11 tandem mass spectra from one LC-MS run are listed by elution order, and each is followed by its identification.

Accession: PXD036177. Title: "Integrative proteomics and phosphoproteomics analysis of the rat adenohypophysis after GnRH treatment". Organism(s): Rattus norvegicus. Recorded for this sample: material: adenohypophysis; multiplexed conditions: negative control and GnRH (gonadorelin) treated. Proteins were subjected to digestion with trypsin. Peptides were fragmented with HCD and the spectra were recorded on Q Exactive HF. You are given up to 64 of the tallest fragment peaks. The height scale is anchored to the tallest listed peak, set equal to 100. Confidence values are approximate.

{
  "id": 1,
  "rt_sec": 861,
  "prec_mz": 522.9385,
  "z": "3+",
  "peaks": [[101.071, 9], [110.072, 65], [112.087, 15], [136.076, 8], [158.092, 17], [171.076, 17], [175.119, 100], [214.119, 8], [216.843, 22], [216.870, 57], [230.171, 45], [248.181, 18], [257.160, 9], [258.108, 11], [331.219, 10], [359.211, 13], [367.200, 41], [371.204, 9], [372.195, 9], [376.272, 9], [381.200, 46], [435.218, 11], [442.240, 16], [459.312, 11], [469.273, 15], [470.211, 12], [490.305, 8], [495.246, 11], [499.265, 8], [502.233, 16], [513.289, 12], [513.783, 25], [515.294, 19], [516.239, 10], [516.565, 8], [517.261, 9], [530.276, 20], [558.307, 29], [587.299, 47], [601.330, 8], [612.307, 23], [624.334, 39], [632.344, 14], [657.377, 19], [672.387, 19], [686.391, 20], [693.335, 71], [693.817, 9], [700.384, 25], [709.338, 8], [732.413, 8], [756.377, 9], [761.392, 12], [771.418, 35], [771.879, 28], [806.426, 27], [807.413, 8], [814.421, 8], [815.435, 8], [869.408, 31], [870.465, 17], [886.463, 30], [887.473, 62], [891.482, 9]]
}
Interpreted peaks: [(101.071, "imm Q"), (110.072, "imm H"), (112.087, "imm R-NH3"), (158.092, "y1-NH3"), (175.119, "y1"), (230.171, "intact tag"), (372.195, "b5-H2O 2+"), (381.200, "b5 2+"), (517.261, "precursor-NH3 3+"), (624.334, "b4"), (693.335, "y6"), (761.392, "b5"), (806.426, "y7")]
Hits:
1. [+229.1629]-AHADHIGQGFER (fairly confident)
Modified residues: a TMT 6/10/11-plex tag on the N-terminus | Explained intensity: 34% | Taxon: Rattus norvegicus

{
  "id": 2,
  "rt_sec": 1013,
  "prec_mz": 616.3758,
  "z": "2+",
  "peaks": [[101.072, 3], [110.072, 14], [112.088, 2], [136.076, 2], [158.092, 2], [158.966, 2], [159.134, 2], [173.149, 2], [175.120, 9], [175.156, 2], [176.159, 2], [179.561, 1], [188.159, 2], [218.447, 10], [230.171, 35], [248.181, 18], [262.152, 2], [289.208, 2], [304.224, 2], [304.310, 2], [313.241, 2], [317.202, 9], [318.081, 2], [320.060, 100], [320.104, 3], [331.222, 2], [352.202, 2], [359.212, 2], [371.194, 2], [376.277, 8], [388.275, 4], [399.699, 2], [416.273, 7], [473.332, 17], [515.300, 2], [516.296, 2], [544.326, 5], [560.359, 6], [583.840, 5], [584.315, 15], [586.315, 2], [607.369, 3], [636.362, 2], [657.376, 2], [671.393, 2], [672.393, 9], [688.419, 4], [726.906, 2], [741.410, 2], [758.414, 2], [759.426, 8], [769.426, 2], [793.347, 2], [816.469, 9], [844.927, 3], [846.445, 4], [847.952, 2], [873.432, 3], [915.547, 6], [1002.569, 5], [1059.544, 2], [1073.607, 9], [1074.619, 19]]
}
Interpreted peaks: [(101.072, "imm Q"), (230.171, "intact tag"), (289.208, "a1"), (317.202, "b1"), (376.277, "y1"), (388.275, "a2"), (416.273, "b2"), (473.332, "y2"), (544.326, "b4"), (560.359, "y3"), (607.369, "precursor-H2O 2+"), (671.393, "y4-NH3"), (672.393, "b5"), (688.419, "y4"), (741.410, "b6-H2O"), (759.426, "b6"), (816.469, "y6"), (915.547, "y7")]
Hits:
1. [+229.1629]-SVGAQSPK[+229.1629] (confident)
Modified residues: a TMT 6/10/11-plex tag on the N-terminus and a TMT 6/10/11-plex tag on K8 | Explained intensity: 34% | Taxon: Rattus norvegicus

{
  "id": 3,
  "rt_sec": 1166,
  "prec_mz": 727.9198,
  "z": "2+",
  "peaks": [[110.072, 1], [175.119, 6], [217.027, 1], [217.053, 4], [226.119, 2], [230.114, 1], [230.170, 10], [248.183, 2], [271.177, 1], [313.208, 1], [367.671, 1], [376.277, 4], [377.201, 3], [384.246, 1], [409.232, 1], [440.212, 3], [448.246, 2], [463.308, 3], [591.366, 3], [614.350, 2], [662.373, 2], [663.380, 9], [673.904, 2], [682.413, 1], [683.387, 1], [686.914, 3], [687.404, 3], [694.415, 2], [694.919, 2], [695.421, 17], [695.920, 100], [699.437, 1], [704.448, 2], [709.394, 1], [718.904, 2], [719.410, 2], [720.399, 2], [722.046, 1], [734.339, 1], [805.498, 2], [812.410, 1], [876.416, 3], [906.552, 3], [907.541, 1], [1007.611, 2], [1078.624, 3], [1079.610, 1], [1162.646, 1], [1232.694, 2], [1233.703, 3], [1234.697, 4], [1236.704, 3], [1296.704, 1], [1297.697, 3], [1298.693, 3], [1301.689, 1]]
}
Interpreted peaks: [(230.170, "intact tag"), (376.277, "y1"), (377.201, "b1"), (384.246, "b2-CH4SO"), (448.246, "b2"), (463.308, "y2"), (591.366, "y3"), (695.920, "precursor-CH4SO 2+"), (704.448, "y4"), (718.904, "precursor-H2O 2+"), (719.410, "precursor-NH3 2+"), (805.498, "y5"), (906.552, "y6"), (1007.611, "y7"), (1078.624, "y8")]
Hits:
1. [+229.1629]-M[+15.9949]ATTTIQSK[+229.1629] (fairly confident)
Modified residues: a TMT 6/10/11-plex tag on the N-terminus, oxidation on M1 and a TMT 6/10/11-plex tag on K9 | Explained intensity: 58% | Taxon: Rattus norvegicus

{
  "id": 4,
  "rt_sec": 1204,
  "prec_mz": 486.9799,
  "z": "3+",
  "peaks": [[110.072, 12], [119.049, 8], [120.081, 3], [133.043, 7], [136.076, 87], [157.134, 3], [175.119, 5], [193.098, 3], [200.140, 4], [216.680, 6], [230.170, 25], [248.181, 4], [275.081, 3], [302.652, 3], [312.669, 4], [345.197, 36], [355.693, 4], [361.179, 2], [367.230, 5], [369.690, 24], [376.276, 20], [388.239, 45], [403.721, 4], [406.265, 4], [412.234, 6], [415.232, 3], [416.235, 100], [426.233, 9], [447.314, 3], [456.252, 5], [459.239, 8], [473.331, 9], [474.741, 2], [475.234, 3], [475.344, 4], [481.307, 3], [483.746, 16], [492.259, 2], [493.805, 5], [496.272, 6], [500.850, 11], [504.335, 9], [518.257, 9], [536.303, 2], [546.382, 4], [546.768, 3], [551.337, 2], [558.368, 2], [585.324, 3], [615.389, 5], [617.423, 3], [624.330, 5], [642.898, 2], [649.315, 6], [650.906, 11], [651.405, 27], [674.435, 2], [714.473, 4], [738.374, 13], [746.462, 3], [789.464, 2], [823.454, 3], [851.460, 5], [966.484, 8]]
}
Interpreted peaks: [(230.170, "intact tag"), (376.276, "y1"), (459.239, "b2"), (473.331, "y2"), (481.307, "precursor-NH3 3+"), (493.805, "b5 2+"), (500.850, "y5 2+"), (558.368, "y6 2+")]
Hits:
1. [+229.1629]-NDGLK[+229.1629]PK[+229.1629] (fairly confident)
Modified residues: a TMT 6/10/11-plex tag on the N-terminus, a TMT 6/10/11-plex tag on K5 and a TMT 6/10/11-plex tag on K7 | Explained intensity: 13% | Taxon: Rattus norvegicus
Further peaks fit a co-eluting peptide: [+229.1629]-SM[+15.9949]ANPPAAVK[+229.1629]/3 at m/z 487.28, with y2 475.344, y3 546.382, y4 617.423, b4 649.315, y5 714.473

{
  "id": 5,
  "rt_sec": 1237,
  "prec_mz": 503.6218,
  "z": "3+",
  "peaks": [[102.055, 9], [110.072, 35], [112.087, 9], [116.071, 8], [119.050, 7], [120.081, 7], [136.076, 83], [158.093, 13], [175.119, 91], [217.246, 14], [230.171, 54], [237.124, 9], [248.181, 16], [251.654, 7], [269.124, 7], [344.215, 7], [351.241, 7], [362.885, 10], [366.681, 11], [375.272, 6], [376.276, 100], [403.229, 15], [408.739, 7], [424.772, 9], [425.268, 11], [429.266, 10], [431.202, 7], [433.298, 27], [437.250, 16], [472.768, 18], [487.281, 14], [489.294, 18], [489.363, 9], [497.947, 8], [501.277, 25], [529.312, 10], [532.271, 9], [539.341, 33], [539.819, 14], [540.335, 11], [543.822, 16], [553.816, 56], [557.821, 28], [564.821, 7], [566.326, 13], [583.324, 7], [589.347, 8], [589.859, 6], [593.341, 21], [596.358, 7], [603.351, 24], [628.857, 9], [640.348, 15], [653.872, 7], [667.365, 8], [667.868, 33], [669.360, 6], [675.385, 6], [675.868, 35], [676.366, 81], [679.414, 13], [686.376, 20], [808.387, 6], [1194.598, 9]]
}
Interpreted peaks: [(102.055, "imm E"), (112.087, "imm R-NH3"), (120.081, "imm F"), (158.093, "y1-NH3"), (175.119, "y1"), (230.171, "intact tag"), (344.215, "b1"), (351.241, "b2 2+"), (403.229, "y3"), (424.772, "b3 2+"), (489.294, "b4 2+"), (497.947, "precursor-NH3 3+"), (532.271, "y4"), (553.816, "b5 2+"), (583.324, "y7 2+"), (603.351, "b6 2+"), (667.868, "b7 2+"), (808.387, "y6")]
Hits:
1. [+229.1629]-NK[+229.1629]FEEVER (confident)
Modified residues: a TMT 6/10/11-plex tag on the N-terminus and a TMT 6/10/11-plex tag on K2 | Explained intensity: 31% | Taxon: Rattus norvegicus

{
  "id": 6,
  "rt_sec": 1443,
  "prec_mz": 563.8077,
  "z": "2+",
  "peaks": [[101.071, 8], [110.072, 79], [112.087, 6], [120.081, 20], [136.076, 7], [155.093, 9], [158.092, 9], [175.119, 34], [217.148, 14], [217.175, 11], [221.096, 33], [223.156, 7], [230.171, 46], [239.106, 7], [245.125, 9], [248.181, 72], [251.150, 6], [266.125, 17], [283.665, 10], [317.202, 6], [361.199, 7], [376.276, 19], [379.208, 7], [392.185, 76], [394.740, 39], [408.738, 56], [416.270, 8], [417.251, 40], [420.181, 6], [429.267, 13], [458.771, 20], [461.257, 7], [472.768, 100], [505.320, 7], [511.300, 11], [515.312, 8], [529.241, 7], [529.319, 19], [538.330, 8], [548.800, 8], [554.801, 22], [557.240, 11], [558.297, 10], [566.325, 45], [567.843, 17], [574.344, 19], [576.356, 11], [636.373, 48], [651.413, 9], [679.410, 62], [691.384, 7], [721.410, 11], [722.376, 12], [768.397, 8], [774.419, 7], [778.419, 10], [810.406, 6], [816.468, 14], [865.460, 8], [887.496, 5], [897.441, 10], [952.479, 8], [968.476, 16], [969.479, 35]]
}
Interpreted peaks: [(112.087, "imm R-NH3"), (120.081, "imm F"), (158.092, "y1-NH3"), (175.119, "y1"), (230.171, "intact tag"), (245.125, "y2-NH3"), (317.202, "b1"), (461.257, "b3"), (554.801, "precursor-H2O 2+"), (574.344, "b4"), (721.410, "b5"), (778.419, "b6"), (810.406, "y8"), (865.460, "b7"), (952.479, "b8")]
Hits:
1. [+229.1629]-SGSLFGSSR (fairly confident)
Modified residues: a TMT 6/10/11-plex tag on the N-terminus | Explained intensity: 17% | Taxon: Rattus norvegicus

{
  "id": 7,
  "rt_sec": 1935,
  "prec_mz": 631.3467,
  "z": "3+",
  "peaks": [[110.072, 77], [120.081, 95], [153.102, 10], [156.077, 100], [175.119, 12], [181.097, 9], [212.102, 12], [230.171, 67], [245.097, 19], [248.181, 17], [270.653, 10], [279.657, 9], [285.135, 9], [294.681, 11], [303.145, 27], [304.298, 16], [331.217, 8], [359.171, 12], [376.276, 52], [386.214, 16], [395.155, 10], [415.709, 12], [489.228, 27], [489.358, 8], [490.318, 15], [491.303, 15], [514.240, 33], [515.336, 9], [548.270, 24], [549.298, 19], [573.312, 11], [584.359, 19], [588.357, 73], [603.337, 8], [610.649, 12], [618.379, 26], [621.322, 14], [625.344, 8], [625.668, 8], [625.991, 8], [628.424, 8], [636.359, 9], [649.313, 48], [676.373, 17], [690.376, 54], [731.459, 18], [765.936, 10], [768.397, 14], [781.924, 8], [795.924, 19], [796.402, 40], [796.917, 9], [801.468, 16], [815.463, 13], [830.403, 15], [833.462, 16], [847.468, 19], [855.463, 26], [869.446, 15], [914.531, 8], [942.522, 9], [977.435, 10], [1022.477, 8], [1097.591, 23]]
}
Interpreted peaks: [(230.171, "intact tag"), (331.217, "a1"), (376.276, "y1"), (490.318, "y2"), (573.312, "b3"), (618.379, "y3"), (625.344, "precursor-H2O 3+"), (625.668, "precursor-NH3 3+"), (731.459, "y4"), (830.403, "b5"), (977.435, "b6")]
Hits:
1. [+229.1629]-EVDEQM[+15.9949]LAIQNK[+229.1629] (fairly confident)
Modified residues: a TMT 6/10/11-plex tag on the N-terminus, oxidation on M6 and a TMT 6/10/11-plex tag on K12 | Explained intensity: 17% | Taxon: Rattus norvegicus
Further peaks fit a co-eluting peptide: [+229.1629]-TGC[+57.0215]TFPEK[+229.1629]PNFH/3 at m/z 631.66, with y1 156.077, y2 303.145, y4 514.240, b3 548.270, b4 649.313, b7 1022.477, y7 1097.591

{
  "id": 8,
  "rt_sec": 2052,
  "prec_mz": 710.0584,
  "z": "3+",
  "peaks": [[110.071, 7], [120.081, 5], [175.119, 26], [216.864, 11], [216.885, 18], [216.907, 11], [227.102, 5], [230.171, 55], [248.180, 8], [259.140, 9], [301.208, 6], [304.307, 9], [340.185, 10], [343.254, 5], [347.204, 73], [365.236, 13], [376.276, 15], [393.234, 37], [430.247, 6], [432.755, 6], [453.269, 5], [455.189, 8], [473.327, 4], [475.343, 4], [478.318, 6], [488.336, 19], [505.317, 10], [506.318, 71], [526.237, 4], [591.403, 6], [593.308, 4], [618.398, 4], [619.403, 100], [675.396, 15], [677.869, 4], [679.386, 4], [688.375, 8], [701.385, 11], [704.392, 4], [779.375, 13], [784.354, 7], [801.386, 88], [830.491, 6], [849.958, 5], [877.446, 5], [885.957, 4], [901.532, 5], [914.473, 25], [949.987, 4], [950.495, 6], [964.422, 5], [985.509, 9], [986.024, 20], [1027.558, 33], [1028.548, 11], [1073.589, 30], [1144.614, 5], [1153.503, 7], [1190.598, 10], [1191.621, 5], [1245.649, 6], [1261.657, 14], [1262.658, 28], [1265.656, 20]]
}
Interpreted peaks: [(230.171, "intact tag"), (301.208, "b1"), (376.276, "y1"), (430.247, "b2"), (488.336, "y4 2+"), (505.317, "y2"), (593.308, "b3"), (618.398, "y3"), (675.396, "y7 2+"), (704.392, "precursor-NH3 3+"), (779.375, "b5"), (849.958, "y10 2+"), (914.473, "y11 2+"), (1153.503, "b8")]
Hits:
1. [+229.1629]-AEYADC[+57.0215]VDK[+229.1629]LEK[+229.1629] (fairly confident)
Modified residues: a TMT 6/10/11-plex tag on the N-terminus, carbamidomethylation on C6, a TMT 6/10/11-plex tag on K9 and a TMT 6/10/11-plex tag on K12 | Explained intensity: 19% | Taxon: Rattus norvegicus

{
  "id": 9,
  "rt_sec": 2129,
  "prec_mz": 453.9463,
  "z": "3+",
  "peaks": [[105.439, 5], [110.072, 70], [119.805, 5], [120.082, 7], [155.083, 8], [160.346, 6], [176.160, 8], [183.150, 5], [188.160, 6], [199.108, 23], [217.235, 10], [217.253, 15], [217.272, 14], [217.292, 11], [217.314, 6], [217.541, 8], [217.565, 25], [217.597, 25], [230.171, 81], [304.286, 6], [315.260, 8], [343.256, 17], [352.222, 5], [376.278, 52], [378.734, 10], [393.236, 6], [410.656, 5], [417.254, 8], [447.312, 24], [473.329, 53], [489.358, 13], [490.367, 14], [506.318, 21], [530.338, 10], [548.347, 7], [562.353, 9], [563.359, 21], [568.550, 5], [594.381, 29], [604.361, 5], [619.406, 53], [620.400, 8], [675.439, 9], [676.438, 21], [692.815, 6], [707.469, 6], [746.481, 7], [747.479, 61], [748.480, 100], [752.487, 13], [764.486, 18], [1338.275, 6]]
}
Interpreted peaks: [(110.072, "imm H"), (230.171, "intact tag"), (376.278, "y1"), (378.734, "b4 2+"), (393.236, "b1"), (473.329, "y2"), (506.318, "b2"), (604.361, "y3"), (619.406, "b3")]
Hits:
1. [+229.1629]-YIIHMPK[+229.1629] (confident)
Modified residues: a TMT 6/10/11-plex tag on the N-terminus and a TMT 6/10/11-plex tag on K7 | Explained intensity: 36%

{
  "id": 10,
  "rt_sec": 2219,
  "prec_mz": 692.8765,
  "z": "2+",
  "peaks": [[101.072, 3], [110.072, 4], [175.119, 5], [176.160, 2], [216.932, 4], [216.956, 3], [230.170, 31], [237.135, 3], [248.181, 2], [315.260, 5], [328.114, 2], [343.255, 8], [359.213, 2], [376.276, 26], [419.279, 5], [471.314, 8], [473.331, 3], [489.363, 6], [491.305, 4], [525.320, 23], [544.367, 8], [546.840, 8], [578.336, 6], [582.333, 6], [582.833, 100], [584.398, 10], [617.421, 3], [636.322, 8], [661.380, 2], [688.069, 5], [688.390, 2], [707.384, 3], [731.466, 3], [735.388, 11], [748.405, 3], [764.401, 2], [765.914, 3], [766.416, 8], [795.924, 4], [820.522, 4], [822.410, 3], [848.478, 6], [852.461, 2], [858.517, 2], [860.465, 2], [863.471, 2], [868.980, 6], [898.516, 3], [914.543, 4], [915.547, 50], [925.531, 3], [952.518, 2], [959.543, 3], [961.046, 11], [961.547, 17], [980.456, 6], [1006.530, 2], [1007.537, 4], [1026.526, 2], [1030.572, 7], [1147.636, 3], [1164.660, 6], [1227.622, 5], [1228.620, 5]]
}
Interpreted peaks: [(101.072, "imm Q"), (175.119, "y1"), (230.170, "intact tag"), (359.213, "b1"), (735.388, "b4"), (764.401, "y6"), (848.478, "b5"), (863.471, "y7"), (1026.526, "y8")]
Hits:
1. [+229.1629]-EYVNIQSFR (fairly confident)
Modified residues: a TMT 6/10/11-plex tag on the N-terminus | Explained intensity: 13% | Taxon: Rattus norvegicus
Further peaks fit a co-eluting peptide: [+229.1629]-IQIPRPDDPSNQIK[+229.1629]/3 at m/z 693.74, with y1 376.276, b2 471.314, b3 584.398, y3 617.421, y4 731.466, y6 915.547, y7 1030.572, b8 1164.660

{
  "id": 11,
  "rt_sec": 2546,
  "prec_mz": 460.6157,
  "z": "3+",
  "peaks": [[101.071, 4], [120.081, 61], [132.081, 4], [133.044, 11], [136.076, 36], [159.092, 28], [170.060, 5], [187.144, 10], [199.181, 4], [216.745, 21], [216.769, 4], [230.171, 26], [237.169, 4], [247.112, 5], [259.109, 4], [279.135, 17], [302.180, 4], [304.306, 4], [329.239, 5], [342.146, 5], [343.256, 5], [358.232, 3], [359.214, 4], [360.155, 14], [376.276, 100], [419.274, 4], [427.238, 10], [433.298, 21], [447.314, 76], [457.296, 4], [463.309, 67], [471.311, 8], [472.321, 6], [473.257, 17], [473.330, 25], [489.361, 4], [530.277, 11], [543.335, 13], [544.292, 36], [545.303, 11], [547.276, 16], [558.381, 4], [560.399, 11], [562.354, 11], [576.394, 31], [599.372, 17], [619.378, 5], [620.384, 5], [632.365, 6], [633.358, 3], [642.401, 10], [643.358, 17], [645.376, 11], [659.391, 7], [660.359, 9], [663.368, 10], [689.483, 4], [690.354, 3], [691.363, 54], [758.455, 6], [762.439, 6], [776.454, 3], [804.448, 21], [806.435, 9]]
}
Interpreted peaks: [(101.071, "imm Q"), (120.081, "imm F"), (230.171, "intact tag"), (358.232, "b1"), (376.276, "y1"), (463.309, "y2"), (473.257, "b2"), (544.292, "b3"), (558.381, "y3-H2O"), (576.394, "y3"), (663.368, "a4"), (689.483, "y4"), (691.363, "b4"), (776.454, "a5"), (804.448, "b5")]
Hits:
1. [+229.1629]-QDAFLLSK[+229.1629] (confident)
Modified residues: a TMT 6/10/11-plex tag on the N-terminus and a TMT 6/10/11-plex tag on K8 | Explained intensity: 45% | Taxon: Rattus norvegicus